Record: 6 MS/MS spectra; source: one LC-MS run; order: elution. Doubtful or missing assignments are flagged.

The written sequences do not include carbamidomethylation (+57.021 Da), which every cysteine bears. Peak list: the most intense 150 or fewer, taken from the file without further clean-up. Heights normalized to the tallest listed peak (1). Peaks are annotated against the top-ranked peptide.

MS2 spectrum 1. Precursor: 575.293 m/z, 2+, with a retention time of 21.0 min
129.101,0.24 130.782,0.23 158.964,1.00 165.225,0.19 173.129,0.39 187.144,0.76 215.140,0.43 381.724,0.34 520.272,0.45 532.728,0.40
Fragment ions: no ion series assigned
Possible sequences: no confident match

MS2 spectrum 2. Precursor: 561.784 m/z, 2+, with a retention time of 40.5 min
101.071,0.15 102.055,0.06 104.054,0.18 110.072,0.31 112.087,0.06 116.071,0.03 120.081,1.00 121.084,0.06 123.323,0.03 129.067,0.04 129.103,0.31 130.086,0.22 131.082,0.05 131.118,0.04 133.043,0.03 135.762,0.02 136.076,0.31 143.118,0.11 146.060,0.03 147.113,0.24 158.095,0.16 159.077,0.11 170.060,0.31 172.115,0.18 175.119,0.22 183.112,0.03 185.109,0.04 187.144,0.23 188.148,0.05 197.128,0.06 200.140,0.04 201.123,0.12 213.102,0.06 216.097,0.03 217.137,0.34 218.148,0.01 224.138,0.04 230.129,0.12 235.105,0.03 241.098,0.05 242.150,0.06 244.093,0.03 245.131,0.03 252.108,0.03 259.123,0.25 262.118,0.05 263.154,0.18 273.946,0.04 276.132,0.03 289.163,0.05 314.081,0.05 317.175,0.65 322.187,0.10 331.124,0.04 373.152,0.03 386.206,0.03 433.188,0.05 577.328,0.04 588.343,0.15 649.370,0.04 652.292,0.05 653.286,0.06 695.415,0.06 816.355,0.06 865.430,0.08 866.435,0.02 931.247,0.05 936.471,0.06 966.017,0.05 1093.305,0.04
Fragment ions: no ion series assigned
Possible sequences: unidentified

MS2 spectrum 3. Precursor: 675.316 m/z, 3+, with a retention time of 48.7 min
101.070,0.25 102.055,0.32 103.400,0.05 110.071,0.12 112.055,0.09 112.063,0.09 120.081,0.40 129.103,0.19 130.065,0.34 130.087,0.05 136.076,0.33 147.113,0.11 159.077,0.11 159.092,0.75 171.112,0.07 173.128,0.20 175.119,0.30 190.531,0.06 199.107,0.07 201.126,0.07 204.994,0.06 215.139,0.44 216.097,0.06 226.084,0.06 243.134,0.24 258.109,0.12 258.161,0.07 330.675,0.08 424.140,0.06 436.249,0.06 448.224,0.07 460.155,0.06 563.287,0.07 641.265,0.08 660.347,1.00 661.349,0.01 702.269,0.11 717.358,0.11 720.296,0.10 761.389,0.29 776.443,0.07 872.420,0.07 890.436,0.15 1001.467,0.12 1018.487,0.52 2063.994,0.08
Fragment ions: no ion series assigned
Possible sequences: no reliable match

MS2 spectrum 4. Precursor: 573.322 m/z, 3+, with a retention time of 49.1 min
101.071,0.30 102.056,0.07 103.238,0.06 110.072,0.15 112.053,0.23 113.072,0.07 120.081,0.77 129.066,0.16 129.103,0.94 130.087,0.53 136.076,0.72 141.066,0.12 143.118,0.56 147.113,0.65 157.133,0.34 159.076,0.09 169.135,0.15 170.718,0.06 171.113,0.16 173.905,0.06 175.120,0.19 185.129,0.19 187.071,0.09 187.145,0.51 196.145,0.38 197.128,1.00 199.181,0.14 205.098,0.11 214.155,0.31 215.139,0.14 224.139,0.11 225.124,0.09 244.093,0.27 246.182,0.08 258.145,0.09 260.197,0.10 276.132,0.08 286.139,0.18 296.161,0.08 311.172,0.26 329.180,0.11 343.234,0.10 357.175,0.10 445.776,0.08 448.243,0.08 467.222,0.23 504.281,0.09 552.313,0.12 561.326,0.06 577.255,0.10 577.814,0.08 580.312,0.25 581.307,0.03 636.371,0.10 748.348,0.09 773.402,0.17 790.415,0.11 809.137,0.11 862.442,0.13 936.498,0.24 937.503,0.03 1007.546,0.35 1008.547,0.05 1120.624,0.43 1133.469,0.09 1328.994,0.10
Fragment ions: a1 101.071 | imm. F 120.081 | y1-18 129.103 | y1-17 130.087 | y1 147.113 | a2 214.155 | b2-18 224.139 | b2-17 225.124 | int(ADG) 244.093 | y2 260.197 | int(DGI) 286.139 | b3-17 296.161 | y3-18 343.234 | int(LADG) 357.175 | b5-18 467.222 | y9^2 504.281 | y10-17^2 552.313 | b6-18 580.312 | y5 636.371 | y8 936.498 | y8 iso1 937.503 | y9 1007.546 | y9 iso1 1008.547 | y10 1120.624
Possible sequences:
  QLADGILAGDKFQTLK [strong]
Explained intensity: 46%
Cleavages seen: 6 of 15
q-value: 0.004
Stretches of unproven order: Q1-I6, G9-K11, F12-T14

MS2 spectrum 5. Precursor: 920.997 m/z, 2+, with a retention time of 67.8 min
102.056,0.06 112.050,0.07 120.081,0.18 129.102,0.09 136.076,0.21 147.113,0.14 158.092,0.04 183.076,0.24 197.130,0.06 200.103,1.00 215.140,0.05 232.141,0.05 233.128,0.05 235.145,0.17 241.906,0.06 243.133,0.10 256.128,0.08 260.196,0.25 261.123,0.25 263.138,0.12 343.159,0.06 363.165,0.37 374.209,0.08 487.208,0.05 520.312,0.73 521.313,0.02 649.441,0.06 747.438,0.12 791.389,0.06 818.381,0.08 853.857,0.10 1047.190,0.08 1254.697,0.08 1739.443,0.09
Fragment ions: imm. F 120.081 | y1-18 129.102 | imm. Y 136.076 | y1 147.113 | b2-17 183.076 | b2 200.103 | int(PY-28) 233.128 | int(YV-28) 235.145 | y2 260.196 | int(PY) 261.123 | int(YV) 263.138 | b3 363.165 | int(LPY) 374.209 | y4 520.312 | y4 iso1 521.313 | y7 747.438
Possible sequences:
  AQYVFLDSGIGGLPYLK [strong]
Explained intensity: 76%
Cleavages seen: 6 of 16
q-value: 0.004
Stretches of unproven order: A1-Q2, V4-I10, G11-L13, P14-Y15

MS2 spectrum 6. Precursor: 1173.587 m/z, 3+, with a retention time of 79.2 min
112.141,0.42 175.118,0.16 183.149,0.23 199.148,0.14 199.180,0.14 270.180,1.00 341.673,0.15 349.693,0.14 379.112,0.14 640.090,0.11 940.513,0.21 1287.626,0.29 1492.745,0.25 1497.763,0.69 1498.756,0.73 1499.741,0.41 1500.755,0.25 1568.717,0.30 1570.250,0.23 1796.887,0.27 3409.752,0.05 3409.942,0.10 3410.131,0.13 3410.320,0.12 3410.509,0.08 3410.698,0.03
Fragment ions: y1 175.118 | b3 270.180 | y8 940.513 | y11 1287.626 | y13 1497.763 | y13 iso1 1498.756 | y28^2 1568.717 | y16 1796.887
Possible sequences:
  GVIISSTEDDSFTRVDAEVPLSEMFGFSTILR [weak]

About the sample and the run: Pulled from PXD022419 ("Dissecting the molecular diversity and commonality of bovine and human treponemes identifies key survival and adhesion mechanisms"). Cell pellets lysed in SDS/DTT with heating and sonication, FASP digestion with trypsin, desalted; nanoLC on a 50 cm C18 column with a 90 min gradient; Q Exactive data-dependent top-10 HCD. The protease used was trypsin. Data were collected on Q Exactive.